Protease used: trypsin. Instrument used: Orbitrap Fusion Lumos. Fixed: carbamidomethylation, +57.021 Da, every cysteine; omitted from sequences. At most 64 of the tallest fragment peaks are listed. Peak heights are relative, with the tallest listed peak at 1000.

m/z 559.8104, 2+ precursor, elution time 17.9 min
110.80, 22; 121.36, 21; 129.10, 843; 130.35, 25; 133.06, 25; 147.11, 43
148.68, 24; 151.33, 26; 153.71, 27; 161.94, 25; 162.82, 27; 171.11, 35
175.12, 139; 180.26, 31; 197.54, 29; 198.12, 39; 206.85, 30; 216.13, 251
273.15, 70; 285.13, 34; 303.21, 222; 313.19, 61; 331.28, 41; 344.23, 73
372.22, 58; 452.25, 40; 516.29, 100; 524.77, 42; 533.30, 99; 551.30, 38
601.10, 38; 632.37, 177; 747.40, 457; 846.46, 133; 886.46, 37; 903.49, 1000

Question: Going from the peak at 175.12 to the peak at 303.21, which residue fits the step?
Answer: A difference of 128.09 is observed; it matches lysine (K), residue mass 128.09.

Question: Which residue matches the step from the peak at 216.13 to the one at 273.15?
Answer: The gap comes to 57.02. The residue that fits is glycine (G), residue mass 57.02.

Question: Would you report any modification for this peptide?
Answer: No reportable modification.

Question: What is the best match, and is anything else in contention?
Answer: SKGVDVTEKR
How sure: 0.99

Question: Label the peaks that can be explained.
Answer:
175.12	y1
198.12	b2-H2O
216.13	b2
273.15	b3
303.21	y2
344.23	a4
372.22	b4
452.25	y8^2+
516.29	y9^2+
533.30	y4
632.37	y5
747.40	y6
846.46	y7
886.46	y8-NH3
903.49	y8